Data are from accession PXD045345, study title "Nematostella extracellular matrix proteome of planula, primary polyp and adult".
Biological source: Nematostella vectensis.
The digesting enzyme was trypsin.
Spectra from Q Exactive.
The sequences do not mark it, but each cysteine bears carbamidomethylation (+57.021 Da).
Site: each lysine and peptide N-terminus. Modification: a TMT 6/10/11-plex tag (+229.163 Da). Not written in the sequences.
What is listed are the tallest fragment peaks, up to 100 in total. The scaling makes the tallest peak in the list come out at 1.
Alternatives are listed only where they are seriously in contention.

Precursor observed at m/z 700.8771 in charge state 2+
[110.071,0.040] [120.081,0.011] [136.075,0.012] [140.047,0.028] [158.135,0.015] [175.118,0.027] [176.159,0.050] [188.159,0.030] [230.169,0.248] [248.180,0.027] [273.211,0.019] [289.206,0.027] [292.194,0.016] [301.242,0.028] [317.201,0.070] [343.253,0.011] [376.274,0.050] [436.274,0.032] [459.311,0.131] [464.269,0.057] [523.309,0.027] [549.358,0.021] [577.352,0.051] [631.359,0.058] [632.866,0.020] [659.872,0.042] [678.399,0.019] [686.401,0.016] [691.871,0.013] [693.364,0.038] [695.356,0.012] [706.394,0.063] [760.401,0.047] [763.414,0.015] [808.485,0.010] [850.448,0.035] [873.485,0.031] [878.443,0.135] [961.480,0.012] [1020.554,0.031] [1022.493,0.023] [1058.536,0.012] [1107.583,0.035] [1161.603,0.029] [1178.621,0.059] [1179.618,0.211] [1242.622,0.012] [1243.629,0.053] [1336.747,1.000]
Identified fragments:
  376.274 y1+
  523.309 y2+
  695.356 y4+
  317.201 b1+
  464.269 b2+
  577.352 b3+
  706.394 b4+
  763.414 b5+
  878.443 b6+
  459.311 y2-CH4SO+
  631.359 y4-CH4SO+
  760.401 y5-CH4SO+
  873.485 y6-CH4SO+
  1020.554 y7-CH4SO+
  961.480 b7-CH4SO+
  289.206 a1+
  436.274 a2+
  549.358 a3+
  678.399 a4+
  850.448 a6+
  691.871 prec-H2O++
  120.081 immonium F
  230.169 intact tag
Call: SFLEGDM[+15.9949]K [0.99]
Mods: oxidation on M7
Molecular formula: C56[13C]8H103N11[15N]2O19S
Theoretical neutral mass: 1399.7423 Da
Precursor error: -1.9 ppm
Matched intensity: 39%
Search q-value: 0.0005
Protein match: Endophilin-B1 (NEMVEDRAFT_v1g169360, A7SDK8)
Species: Nematostella vectensis